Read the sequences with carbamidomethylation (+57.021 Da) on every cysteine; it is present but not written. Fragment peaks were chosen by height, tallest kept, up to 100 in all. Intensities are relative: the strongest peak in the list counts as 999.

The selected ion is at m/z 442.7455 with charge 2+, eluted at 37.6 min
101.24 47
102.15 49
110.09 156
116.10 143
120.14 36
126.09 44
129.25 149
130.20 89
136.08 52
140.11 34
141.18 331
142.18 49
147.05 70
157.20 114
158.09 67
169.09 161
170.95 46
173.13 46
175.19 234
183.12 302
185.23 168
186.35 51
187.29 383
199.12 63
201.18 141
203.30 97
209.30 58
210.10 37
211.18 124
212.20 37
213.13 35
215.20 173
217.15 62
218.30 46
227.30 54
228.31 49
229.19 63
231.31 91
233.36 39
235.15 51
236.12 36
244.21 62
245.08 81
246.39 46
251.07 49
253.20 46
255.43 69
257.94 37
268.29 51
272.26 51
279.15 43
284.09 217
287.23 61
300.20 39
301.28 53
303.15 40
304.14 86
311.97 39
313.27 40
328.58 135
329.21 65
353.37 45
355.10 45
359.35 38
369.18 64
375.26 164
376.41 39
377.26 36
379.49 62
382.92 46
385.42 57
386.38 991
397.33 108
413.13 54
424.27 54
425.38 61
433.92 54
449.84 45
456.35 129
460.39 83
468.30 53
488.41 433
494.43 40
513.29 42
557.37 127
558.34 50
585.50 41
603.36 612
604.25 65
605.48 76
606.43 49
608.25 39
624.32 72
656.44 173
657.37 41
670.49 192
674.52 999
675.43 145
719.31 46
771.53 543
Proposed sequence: LPADIAER
Confidence: 99%
Also possible: none in contention
Chemical formula: C38H65N11O13; Calculated monoisotopic mass: 883.4763 Da; Precursor mass error: +0.1 ppm; Backbone bonds with an ion: 7 of 7; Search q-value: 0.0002; Source protein: Uracil phosphoribosyltransferase (upp, Q9RU32); Location: 119-126; Taxon: Deinococcus radiodurans; Neutral mass: 883.476 Da; Order taken from the database: none
Fragment matches:
  674.52 y6+
  386.38 y7++
  603.36 y5+
  771.53 y7+
  488.41 y4+
  183.12 a2+
  175.19 y1+
  656.44 y6-H2O+
  375.26 y3+
  675.43 y6+ isotope
  211.18 b2+
  157.20 y1-H2O+
  397.33 b4+
  304.14 y2+
  604.25 y5+ isotope
  287.23 y2-NH3+
  376.41 y3+ isotope

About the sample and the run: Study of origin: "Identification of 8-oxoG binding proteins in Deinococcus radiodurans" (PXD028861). Sample organism: Deinococcus radiodurans R1 = ATCC 13939 = DSM 20539. Sample details: strain: R1 (ATCC 13939); material: whole-cell lysate; genotype: wild type; treatment: 8-oxoG-modified RNA bait; medium: TGY; time: harvested at OD600 0.8; extract: RNA affinity pull-down eluate. The protein sample was treated with trypsin for digestion. Fragmented using HCD. MS2 resolution: low (0.5 m/z tolerance).